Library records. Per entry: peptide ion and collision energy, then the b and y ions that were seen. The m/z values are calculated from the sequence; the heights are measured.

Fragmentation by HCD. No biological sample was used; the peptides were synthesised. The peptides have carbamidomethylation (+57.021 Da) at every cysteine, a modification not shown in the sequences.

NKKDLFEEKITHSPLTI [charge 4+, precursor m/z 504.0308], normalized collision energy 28
132.102 <701> (y1)
233.150 <338> (y2)
243.145 <46> (b2)
373.713 <32> (b6^2)
438.235 <53> (b7^2)
486.267 <83> (b4)
495.268 <185> (b12^3)
502.756 <43> (b8^2)
524.279 <325> (b13^3)
556.630 <423> (b14^3)
566.803 <38> (b9^2)
594.325 <1000> (b15^3)
599.351 <40> (b5)
623.346 <46> (b10^2)
628.007 <392> (b16^3)
634.348 <60> (y11^2)
742.399 <103> (b12^2)
746.420 <32> (b6)
785.915 <346> (b13^2)
875.462 <53> (b7)
890.983 <74> (b15^2)

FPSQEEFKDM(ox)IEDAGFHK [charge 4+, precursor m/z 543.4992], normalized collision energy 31
147.113 <160> (y1)
187.104 <13> (y5^3)
244.634 <84> (y4^2)
245.128 <207> (b2)
280.153 <475> (y5^2)
284.172 <342> (y2)
332.160 <44> (b3)
337.666 <141> (y6^2)
402.188 <24> (y7^2)
431.240 <109> (y3)
458.730 <16> (y8^2)
460.219 <106> (b4)
485.231 <43> (y12^3)
488.262 <563> (y4)
532.247 <15> (y9^2)
554.751 <518> (b9^2)
559.299 <551> (y5)
589.262 <182> (b5)
589.761 <20> (y10^2)
613.945 <13> (y15^3)
628.269 <480> (b10^2)
642.956 <42> (y16^3)
653.808 <125> (y11^2)
674.326 <1000> (y6)
675.307 <662> (y17^3)
684.811 <116> (b11^2)
718.304 <247> (b6)
727.343 <142> (y12^2)
749.332 <41> (b12^2)
791.864 <90> (y13^2)
803.368 <390> (y7)
806.845 <176> (b13^2)
856.385 <206> (y14^2)
865.373 <89> (b7)
916.452 <78> (y8)
920.415 <56> (y15^2)
963.931 <106> (y16^2)
993.468 <41> (b8)
1063.488 <15> (y9)
1178.515 <17> (y10)

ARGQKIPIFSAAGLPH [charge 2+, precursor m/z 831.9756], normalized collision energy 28
156.077 <275> (y1)
228.146 <11> (b2)
253.130 <1000> (y2)
285.167 <9> (b3)
366.214 <17> (y3)
413.226 <12> (b4)
423.235 <52> (y4)
494.272 <35> (y5)
541.320 <16> (b5)
565.309 <10> (y6)
585.343 <19> (b11^2)
620.862 <9> (b12^2)
649.372 <131> (b13^2)
652.341 <27> (y7)
654.405 <151> (b6)
705.914 <129> (b14^2)
754.441 <42> (b15^2)
799.410 <27> (y8)
864.541 <22> (b8)
1009.547 <78> (y10)
1011.610 <23> (b9)
1169.679 <25> (b11)
1240.716 <37> (b12)
1297.738 <47> (b13)
1410.822 <614> (b14)

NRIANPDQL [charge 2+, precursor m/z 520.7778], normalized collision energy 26
132.102 <48> (y1)
260.160 <95> (y2)
271.151 <32> (b2)
285.161 <19> (b5^2)
333.688 <27> (b6^2)
375.187 <12> (y3)
384.235 <36> (b3)
391.201 <158> (b7^2)
455.272 <133> (b4)
472.240 <202> (y4)
569.315 <1000> (b5)
586.283 <36> (y5)
666.368 <9> (b6)
770.404 <8> (y7)
781.395 <458> (b7)
909.454 <131> (b8)

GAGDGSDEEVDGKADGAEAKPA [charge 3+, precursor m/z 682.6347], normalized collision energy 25
129.066 <435> (b2)
186.087 <222> (b3)
187.108 <796> (y2)
301.114 <345> (b4)
315.203 <56> (y3)
358.136 <69> (b5)
379.688 <30> (y8^2)
386.240 <77> (y4)
415.206 <37> (y9^2)
445.168 <61> (b6)
479.254 <29> (y10^2)
507.764 <265> (y11^2)
515.282 <41> (y5)
560.195 <55> (b7)
565.278 <505> (y12^2)
614.812 <313> (y13^2)
643.341 <143> (y7)
644.768 <43> (b14^2)
679.333 <266> (y14^2)
689.237 <39> (b8)
702.281 <48> (b15^2)
743.855 <256> (y15^2)
758.368 <125> (y8)
801.368 <445> (y16^2)
818.280 <36> (b9)
829.405 <126> (y9)
830.832 <40> (b18^2)
844.884 <340> (y17^2)
866.351 <141> (b19^2)
873.395 <951> (y18^2)
917.348 <79> (b10)
930.398 <134> (b20^2)
930.908 <415> (y19^2)
959.419 <1000> (y20^2)
1032.375 <52> (b11)
1129.548 <51> (y12)
1228.617 <18> (y13)
1288.529 <14> (b14)
1403.556 <12> (b15)
1731.694 <14> (b19)

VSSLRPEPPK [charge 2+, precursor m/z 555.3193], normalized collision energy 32
147.113 <65> (y1)
187.108 <122> (b2)
244.166 <322> (y2)
272.166 <9> (b5^2)
341.218 <797> (y3)
385.214 <54> (b7^2)
433.740 <132> (b8^2)
462.269 <74> (y8^2)
482.267 <31> (b9^2)
505.785 <192> (y9^2)
543.325 <141> (b5)
567.314 <49> (y5)
640.378 <35> (b6)
723.415 <34> (y6)
769.420 <1000> (b7)
836.499 <35> (y7)
866.473 <206> (b8)
923.531 <156> (y8)
1010.563 <182> (y9)